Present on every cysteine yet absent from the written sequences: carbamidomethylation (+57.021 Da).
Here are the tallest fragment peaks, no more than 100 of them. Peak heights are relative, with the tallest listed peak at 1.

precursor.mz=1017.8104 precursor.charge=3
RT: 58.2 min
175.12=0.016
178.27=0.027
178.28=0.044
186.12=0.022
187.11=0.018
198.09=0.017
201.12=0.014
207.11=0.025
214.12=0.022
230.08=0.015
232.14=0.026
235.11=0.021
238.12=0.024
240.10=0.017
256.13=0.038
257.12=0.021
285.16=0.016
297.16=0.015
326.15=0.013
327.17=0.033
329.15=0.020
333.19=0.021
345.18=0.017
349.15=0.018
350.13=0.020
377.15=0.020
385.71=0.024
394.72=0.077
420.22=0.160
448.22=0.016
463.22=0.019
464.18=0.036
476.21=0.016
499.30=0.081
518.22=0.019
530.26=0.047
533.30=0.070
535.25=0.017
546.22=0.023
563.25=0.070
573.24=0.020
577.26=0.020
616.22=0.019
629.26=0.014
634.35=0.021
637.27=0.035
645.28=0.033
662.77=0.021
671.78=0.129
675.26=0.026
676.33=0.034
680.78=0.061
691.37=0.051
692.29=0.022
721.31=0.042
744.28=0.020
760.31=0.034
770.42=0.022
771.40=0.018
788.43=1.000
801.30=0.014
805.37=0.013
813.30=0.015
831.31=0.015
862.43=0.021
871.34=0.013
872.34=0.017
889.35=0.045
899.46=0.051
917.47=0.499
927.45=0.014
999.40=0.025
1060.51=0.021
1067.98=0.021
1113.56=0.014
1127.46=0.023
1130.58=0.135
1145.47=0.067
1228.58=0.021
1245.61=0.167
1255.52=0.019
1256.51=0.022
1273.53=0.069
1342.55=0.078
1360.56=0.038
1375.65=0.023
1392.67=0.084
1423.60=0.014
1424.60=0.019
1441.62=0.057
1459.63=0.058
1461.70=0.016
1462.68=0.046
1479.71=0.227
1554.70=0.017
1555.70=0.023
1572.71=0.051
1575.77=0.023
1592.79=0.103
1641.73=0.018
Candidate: VSSAGQDDEQQQSVISFDNVEPGTISTGR, near certain
Chemical formula: C125H199N37O52
Theoretical neutral mass: 3050.4065 Da
Error: +0.9 ppm
Taxon: Saccharomyces cerevisiae
Observed mass: 3050.409 Da
Peptide ends: one end was not made by the enzyme
Order taken from the database: V1-S2, S3-A4, G5-Q6, N19-V20
What each peak is:
* 175.12 = y1
* 186.12 = internal-NV-CO
* 187.11 = b2
* 201.12 = internal-IS
* 207.11 = internal-SF-CO
* 214.12 = internal-NV
* 230.08 = internal-DN
* 232.14 = y2
* 235.11 = internal-SF
* 256.13 = b3-H2O
* 257.12 = internal-QQ
* 327.17 = b4-H2O
* 329.15 = internal-DNV
* 333.19 = y3
* 345.18 = b4
* 350.13 = internal-SFD
* 377.15 = internal-FDN
* 385.71 = y8-H2O 2+
* 394.72 = y8 2+
* 420.22 = y4
* 463.22 = internal-ISFD
* 464.18 = internal-SFDN
* 476.21 = internal-FDNV
* 530.26 = b6
* 533.30 = y5
* 634.35 = y6
* 645.28 = b7
* 691.37 = y7
* 760.31 = b8
* 770.42 = y8-H2O
* 771.40 = y8-NH3
* 788.43 = y8
* 871.34 = b9-H2O
* 889.35 = b9
* 899.46 = y9-H2O
* 917.47 = y9
* 999.40 = b10-H2O
* 1113.56 = y11-NH3
* 1127.46 = b11-H2O
* 1130.58 = y11
* 1145.47 = b11
* 1228.58 = y12-NH3
* 1245.61 = y12
* 1255.52 = b12-H2O
* 1256.51 = b12-NH3
* 1273.53 = b12
* 1342.55 = b13-H2O
* 1360.56 = b13
* 1375.65 = y13-NH3
* 1392.67 = y13
* 1441.62 = b14-H2O
* 1459.63 = b14
* 1461.70 = y14-H2O
* 1462.68 = y14-NH3
* 1479.71 = y14
* 1554.70 = b15-H2O
* 1555.70 = b15-NH3
* 1572.71 = b15
* 1575.77 = y15-NH3
* 1592.79 = y15
* 1641.73 = b16-H2O

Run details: Source organism: Saccharomyces cerevisiae. Experimental condition: run type: fraction series; material: purified MCM2-7 double hexamer-Sld3/Sld7 protein complex; treatment: BS3 crosslinking; dose: 5 mM BS3; extract: tryptic peptides, size exclusion enriched crosslinked peptides; fraction: SEC fraction 8. Protease: trypsin. Acquisition was done on Orbitrap Fusion Lumos.